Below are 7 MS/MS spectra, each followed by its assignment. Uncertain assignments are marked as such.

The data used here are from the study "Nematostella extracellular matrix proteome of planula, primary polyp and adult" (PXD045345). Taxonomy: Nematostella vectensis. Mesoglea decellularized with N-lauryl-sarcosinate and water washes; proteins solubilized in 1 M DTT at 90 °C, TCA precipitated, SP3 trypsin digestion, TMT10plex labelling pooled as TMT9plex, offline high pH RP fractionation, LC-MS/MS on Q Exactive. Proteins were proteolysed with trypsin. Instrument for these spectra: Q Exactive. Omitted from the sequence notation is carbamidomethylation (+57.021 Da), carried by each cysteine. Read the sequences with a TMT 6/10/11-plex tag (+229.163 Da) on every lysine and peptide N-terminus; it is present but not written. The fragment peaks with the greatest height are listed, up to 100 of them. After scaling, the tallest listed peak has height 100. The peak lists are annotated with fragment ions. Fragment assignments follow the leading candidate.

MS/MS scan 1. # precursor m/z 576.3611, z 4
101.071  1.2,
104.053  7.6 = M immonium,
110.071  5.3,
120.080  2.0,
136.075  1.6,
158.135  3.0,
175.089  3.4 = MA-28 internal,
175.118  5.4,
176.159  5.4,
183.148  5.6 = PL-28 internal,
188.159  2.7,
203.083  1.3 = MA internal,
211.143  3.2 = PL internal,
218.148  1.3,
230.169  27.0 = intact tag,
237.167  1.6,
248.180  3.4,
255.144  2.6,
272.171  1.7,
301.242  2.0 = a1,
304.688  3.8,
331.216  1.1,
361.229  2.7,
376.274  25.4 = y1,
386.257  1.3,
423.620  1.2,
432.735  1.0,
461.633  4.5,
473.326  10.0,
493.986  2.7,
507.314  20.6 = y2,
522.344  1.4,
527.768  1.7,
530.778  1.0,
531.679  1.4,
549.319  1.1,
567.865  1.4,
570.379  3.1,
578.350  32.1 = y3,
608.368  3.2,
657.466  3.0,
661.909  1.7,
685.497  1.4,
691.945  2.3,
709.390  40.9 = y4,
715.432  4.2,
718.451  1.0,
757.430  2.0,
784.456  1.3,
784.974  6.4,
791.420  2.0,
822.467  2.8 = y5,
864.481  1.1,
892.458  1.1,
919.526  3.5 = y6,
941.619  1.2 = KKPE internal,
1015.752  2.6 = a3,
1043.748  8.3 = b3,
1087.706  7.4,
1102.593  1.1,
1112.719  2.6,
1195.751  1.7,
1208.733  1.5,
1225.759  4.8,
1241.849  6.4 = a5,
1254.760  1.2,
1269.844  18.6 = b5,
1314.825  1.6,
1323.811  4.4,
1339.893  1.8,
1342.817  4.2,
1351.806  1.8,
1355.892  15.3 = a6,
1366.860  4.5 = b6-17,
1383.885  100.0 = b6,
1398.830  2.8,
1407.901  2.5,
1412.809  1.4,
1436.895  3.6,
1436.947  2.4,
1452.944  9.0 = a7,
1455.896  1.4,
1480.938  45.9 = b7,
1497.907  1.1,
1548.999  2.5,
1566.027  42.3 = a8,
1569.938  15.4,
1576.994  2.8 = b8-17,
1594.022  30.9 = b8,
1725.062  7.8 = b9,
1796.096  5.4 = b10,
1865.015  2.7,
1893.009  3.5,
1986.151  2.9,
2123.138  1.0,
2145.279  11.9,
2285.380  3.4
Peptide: VKKPENPLMAMK
Confidence in the match: fairly confident, 95%
Formula: C93[13C]16H188N20[15N]4O24S2
Precursor mass error: +2.8 ppm
Taxon: Nematostella vectensis

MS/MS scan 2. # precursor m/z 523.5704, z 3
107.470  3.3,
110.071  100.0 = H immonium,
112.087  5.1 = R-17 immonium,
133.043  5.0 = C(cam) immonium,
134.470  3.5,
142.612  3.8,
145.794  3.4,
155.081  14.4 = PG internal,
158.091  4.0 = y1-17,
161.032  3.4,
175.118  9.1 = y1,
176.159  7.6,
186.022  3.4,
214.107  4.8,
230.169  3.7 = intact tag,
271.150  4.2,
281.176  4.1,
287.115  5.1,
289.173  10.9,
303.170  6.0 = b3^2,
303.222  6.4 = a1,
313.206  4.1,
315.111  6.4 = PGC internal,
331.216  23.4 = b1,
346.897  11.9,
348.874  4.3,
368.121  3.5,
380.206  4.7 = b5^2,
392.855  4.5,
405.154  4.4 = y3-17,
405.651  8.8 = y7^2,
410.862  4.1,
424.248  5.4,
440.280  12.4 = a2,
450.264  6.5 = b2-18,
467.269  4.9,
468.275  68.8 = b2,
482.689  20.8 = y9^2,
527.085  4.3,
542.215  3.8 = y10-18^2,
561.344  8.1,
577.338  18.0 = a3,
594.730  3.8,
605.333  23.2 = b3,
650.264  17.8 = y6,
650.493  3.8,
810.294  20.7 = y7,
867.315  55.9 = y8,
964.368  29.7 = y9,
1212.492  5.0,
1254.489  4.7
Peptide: THHPGCGGNCSR
Confidence in the match: fairly confident, 95%
Formula: C58[13C]4H98N23[15N]O20S2
Precursor mass error: -2.6 ppm
Taxon: Nematostella vectensis

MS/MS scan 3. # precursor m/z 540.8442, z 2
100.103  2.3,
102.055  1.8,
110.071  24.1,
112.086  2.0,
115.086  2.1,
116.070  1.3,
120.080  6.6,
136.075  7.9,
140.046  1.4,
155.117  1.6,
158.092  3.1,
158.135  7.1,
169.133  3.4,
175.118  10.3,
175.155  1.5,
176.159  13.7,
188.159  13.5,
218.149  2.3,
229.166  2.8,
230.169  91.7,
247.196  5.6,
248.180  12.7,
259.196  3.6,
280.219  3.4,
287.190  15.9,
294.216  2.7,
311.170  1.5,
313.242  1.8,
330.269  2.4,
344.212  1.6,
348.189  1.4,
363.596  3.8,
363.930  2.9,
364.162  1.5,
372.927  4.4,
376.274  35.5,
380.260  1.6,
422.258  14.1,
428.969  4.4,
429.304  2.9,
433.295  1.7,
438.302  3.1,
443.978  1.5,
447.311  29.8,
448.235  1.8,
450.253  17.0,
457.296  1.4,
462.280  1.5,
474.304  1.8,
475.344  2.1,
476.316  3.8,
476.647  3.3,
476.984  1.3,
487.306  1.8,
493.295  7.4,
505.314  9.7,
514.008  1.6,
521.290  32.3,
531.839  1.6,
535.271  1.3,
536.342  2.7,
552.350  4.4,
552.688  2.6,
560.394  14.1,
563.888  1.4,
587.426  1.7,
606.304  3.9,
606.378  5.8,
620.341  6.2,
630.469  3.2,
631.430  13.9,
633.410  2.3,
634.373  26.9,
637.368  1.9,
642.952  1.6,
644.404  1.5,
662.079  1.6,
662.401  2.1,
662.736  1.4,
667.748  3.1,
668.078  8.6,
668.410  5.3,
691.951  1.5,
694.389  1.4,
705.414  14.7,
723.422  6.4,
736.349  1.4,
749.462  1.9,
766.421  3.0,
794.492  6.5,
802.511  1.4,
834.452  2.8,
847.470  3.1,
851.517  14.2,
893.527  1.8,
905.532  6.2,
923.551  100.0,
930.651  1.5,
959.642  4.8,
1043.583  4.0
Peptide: unidentified

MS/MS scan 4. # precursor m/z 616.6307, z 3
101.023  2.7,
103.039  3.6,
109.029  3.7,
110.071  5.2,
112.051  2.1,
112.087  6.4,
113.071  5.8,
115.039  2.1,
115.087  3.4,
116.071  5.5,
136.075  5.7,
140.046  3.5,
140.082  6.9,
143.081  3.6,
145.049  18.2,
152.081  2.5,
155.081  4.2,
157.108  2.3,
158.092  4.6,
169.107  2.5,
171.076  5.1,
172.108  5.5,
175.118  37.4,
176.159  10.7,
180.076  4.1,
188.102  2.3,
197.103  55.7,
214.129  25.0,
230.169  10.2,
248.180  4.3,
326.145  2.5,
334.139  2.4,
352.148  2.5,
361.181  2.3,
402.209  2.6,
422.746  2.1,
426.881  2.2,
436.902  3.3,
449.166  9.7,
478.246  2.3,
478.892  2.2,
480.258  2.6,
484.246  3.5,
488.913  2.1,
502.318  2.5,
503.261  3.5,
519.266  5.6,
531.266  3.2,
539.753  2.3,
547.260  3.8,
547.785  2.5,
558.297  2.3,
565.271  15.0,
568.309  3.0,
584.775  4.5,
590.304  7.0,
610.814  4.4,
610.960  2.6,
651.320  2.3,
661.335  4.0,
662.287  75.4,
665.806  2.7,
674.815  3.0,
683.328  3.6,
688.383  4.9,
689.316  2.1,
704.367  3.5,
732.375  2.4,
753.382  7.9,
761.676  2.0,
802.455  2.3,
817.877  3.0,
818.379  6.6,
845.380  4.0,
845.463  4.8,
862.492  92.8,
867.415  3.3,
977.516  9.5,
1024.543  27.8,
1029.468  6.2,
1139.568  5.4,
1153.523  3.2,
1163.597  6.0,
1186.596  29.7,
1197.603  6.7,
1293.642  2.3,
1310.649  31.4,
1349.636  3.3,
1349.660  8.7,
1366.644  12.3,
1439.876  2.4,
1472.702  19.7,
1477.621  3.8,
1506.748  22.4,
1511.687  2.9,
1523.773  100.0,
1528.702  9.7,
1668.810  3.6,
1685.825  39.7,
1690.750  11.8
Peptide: unidentified

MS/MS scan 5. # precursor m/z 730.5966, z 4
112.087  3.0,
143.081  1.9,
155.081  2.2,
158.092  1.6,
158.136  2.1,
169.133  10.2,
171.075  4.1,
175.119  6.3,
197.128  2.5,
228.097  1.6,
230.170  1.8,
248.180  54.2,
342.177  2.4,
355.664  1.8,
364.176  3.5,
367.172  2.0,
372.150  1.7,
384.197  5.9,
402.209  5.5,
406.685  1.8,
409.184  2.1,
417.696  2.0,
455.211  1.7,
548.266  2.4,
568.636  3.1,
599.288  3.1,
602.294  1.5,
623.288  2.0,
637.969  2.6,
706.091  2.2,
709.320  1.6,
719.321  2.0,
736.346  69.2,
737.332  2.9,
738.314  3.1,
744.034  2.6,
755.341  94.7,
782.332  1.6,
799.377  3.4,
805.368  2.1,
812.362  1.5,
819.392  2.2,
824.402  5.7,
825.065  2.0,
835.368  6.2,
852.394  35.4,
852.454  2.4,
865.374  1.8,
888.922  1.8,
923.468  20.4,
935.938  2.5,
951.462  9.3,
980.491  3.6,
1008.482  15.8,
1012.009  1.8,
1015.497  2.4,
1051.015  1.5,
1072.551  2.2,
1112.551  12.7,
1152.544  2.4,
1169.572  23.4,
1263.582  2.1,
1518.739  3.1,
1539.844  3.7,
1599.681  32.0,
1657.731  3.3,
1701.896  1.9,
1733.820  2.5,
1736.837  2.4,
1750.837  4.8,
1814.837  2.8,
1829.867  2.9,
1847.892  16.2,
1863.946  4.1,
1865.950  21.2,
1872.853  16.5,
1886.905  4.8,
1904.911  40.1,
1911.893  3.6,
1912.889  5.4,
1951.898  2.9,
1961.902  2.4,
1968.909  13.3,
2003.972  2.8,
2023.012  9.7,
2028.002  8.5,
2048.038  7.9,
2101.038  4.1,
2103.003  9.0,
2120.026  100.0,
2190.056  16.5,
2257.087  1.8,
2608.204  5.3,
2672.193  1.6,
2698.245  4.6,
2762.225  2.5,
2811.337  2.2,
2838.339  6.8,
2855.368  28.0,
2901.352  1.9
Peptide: no confident match

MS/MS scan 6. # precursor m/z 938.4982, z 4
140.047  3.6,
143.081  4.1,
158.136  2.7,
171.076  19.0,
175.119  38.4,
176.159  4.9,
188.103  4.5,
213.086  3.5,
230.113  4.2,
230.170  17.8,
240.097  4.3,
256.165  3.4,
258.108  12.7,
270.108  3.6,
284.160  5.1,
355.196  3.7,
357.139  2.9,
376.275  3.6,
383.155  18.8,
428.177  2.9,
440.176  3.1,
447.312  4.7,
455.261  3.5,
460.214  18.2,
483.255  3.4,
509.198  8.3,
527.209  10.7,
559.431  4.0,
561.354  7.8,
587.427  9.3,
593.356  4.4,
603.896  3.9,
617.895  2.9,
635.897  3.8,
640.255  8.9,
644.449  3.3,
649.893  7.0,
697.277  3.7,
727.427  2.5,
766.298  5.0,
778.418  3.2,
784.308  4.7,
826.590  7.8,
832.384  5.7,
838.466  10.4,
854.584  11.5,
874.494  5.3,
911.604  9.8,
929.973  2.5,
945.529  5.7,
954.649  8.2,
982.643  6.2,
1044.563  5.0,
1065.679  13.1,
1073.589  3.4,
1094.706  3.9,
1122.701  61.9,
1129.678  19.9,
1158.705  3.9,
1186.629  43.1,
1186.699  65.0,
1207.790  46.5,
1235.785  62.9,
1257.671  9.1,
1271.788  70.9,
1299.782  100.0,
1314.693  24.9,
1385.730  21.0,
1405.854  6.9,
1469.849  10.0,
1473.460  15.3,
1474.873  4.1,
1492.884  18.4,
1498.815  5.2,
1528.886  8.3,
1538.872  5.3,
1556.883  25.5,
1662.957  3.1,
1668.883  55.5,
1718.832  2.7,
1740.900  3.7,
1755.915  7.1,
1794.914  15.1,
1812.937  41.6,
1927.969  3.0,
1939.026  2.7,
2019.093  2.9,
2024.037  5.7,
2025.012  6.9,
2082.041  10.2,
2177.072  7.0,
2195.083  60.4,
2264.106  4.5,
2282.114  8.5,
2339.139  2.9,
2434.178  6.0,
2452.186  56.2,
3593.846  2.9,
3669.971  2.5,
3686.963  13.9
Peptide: none found

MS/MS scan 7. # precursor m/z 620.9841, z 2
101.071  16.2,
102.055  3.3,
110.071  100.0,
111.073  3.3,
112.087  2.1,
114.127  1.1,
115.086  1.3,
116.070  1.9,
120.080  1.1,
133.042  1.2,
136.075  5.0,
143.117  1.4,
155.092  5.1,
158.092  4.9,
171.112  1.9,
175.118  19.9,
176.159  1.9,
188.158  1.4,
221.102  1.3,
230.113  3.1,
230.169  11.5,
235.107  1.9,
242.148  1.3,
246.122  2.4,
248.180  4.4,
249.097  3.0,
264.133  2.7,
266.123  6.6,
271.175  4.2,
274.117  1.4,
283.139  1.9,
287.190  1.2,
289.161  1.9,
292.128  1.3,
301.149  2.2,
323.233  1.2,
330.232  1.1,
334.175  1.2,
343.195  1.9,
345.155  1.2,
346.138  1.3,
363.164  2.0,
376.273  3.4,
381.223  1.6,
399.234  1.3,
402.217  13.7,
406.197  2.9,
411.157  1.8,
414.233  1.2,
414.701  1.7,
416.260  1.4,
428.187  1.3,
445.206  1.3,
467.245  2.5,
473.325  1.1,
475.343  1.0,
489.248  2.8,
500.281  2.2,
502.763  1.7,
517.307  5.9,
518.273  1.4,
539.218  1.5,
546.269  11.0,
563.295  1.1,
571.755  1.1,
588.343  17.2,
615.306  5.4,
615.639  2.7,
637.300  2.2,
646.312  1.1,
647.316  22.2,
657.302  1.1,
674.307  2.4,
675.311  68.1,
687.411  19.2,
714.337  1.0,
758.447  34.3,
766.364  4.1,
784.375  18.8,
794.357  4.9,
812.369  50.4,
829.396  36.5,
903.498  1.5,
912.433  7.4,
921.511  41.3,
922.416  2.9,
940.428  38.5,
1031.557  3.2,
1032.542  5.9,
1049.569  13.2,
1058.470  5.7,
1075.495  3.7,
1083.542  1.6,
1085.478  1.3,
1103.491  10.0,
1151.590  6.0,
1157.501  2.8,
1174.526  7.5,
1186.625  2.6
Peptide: unidentified